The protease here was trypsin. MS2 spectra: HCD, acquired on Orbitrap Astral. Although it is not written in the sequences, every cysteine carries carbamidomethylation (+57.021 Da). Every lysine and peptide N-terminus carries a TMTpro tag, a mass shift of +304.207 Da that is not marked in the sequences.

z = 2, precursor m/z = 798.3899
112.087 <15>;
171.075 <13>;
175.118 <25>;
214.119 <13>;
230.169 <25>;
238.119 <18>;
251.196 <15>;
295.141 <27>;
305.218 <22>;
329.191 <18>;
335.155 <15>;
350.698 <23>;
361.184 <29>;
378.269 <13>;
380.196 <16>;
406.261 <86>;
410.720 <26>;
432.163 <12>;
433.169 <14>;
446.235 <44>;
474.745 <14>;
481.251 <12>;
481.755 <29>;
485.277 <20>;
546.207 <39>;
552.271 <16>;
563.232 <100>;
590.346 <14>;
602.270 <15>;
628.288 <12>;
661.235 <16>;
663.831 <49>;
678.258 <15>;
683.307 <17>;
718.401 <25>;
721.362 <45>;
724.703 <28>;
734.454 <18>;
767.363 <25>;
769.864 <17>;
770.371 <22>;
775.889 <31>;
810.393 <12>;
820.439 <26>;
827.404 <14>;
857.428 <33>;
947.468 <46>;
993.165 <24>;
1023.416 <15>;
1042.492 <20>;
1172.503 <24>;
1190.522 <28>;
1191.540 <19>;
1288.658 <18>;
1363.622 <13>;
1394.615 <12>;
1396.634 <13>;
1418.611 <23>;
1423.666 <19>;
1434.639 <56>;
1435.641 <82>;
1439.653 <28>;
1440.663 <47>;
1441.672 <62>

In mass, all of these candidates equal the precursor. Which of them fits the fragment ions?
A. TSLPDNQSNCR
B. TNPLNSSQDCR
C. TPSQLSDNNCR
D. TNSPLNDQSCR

Option: C; peptide: TPSQLSDNNCR.

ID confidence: 0.99
Fragment matches:
m/z 175.118: y1
m/z 563.232: y4
m/z 678.258: y5
m/z 1190.522: y10
m/z 406.261: b1
m/z 590.346: b3
m/z 718.401: b4
m/z 432.163: y3-NH3
m/z 546.207: y4-NH3
m/z 661.235: y5-NH3
m/z 1172.503: y10-H2O
m/z 378.269: a1
m/z 628.288: internal PSQLSD
m/z 112.087: imm R-NH3